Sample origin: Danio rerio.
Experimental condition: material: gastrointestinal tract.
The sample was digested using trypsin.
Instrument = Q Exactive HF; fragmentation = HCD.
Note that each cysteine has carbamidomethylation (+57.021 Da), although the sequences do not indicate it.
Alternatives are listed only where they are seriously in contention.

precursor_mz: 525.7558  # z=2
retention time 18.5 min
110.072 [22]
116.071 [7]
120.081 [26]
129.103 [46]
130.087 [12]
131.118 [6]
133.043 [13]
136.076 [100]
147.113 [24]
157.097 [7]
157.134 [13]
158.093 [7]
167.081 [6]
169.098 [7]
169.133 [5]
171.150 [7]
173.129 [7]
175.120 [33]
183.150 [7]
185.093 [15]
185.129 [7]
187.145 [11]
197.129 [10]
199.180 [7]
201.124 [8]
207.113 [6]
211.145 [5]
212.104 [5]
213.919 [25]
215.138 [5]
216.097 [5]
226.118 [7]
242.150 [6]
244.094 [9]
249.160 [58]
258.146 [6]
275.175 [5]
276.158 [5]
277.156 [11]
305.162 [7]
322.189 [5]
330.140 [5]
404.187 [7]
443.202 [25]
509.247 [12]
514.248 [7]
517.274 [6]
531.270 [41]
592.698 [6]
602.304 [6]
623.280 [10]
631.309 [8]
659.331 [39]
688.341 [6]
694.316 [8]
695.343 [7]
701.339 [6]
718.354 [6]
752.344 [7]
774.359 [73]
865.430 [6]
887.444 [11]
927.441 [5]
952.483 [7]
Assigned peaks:
  175.120 y1
  531.270 y4
  602.304 y5
  659.331 y6
  774.359 y7
  887.444 y8
  277.156 b2
  158.093 y1-NH3
  514.248 y4-NH3
  249.160 a2
  169.098 internal-AP
  169.133 internal-PV-CO
  197.129 internal-PV
  226.118 internal-GAP
  244.094 internal-DGA
  133.043 immonium C(cam)
  136.076 immonium Y
Peptide matches:
  YLDGAPVCR - 0.99
PTMs: only the fixed ones | Molecular formula: C45H71N13O14S | Precursor mass error: +0.6 ppm | Backbone bonds with an ion: 6 of 8 | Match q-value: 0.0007 | Neutral mass: 1049.497 Da | Order taken from the database: P6-C8